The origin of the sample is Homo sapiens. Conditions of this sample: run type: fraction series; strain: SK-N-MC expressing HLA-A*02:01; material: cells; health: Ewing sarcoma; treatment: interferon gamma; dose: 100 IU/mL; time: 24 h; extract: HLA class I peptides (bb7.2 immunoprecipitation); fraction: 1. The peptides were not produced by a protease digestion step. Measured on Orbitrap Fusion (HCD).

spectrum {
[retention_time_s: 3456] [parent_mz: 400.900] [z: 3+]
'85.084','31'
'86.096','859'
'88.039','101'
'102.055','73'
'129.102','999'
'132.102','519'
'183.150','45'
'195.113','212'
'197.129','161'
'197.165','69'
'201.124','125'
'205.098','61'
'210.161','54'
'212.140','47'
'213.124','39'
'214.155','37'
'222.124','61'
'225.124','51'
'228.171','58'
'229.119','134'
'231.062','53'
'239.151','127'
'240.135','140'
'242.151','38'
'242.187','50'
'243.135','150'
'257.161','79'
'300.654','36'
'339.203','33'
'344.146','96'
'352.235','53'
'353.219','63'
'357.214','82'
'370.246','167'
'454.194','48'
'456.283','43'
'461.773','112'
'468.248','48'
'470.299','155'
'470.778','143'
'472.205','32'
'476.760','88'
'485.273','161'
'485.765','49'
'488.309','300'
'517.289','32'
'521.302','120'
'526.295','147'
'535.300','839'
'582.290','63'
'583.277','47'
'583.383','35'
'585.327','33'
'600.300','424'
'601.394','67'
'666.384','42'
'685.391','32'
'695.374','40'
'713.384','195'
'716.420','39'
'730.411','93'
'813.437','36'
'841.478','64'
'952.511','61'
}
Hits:
* KQLDDLKVEL: firm
Modified residues: none
Theoretical neutral mass: 1199.6762 Da
Intensity explained: 71%
Protein's organism: Homo sapiens
Explained peaks:
| m/z | ion |
|---|---|
| 86.096 | imm L/I |
| 88.039 | imm D |
| 102.055 | imm E |
| 132.102 | y1 |
| 201.124 | int(LD-CO) |
| 214.155 | int(QL-CO) |
| 228.171 | int(KV) |
| 229.119 | int(LD) |
| 231.062 | int(DD) |
| 239.151 | b2-H2O |
| 240.135 | b2-NH3 |
| 242.151 | int(QL) |
| 242.187 | int(LK) |
| 243.135 | y2-H2O |
| 257.161 | b2 |
| 300.654 | b5(2+) |
| 344.146 | int(LDD) |
| 352.235 | b3-H2O |
| 353.219 | b3-NH3 |
| 357.214 | int(DLK) |
| 370.246 | b3 |
| 456.283 | int(DLKV) |
| 461.773 | b8-H2O(2+) |
| 468.248 | b4-NH3 |
| 470.299 | y4-H2O |
| 470.778 | b8(2+) |
| 472.205 | int(QLDD) |
| 485.273 | b4 |
| 488.309 | y4 |
| 526.295 | b9-H2O(2+) |
| 535.300 | b9(2+) |
| 582.290 | b5-H2O |
| 583.277 | b5-NH3 |
| 583.383 | y5-H2O |
| 600.300 | b5 |
| 601.394 | y5 |
| 685.391 | a6 |
| 695.374 | b6-H2O |
| 713.384 | b6 |
| 716.420 | y6 |
| 813.437 | y7-H2O |
| 841.478 | b7 |